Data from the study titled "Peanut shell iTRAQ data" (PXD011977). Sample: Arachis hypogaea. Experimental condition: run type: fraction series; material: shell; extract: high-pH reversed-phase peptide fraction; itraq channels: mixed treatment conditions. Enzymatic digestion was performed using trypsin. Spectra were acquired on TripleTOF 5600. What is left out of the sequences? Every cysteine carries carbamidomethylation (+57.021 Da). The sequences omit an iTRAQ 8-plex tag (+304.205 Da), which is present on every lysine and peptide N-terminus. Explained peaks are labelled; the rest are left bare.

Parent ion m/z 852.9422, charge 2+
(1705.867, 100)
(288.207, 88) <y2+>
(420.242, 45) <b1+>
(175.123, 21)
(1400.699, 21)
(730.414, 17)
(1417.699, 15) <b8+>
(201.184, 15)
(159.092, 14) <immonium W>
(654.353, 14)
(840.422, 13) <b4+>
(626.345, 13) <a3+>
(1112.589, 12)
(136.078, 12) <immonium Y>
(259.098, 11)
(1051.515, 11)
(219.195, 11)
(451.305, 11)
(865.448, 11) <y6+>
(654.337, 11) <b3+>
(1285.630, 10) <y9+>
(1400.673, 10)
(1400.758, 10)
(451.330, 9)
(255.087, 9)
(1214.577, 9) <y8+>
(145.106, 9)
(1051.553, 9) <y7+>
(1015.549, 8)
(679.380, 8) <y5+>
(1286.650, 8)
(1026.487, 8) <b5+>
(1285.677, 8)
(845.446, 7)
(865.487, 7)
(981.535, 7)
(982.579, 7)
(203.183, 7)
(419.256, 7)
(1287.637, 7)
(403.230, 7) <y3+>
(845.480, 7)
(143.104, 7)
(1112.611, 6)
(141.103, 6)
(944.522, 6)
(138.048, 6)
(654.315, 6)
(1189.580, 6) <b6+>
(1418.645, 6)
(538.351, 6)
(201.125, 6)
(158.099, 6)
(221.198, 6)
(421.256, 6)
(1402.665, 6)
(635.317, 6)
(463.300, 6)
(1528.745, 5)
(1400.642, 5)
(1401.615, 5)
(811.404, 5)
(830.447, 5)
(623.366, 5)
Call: DAYWWYLDLR (99%)
PTMs: only the fixed ones
Formula: C76[13C]7H113N18[15N]O20
Precursor mass error: +4.9 ppm
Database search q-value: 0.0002
Precursor neutral mass: 1703.870 Da
Order taken from the database: L9-R10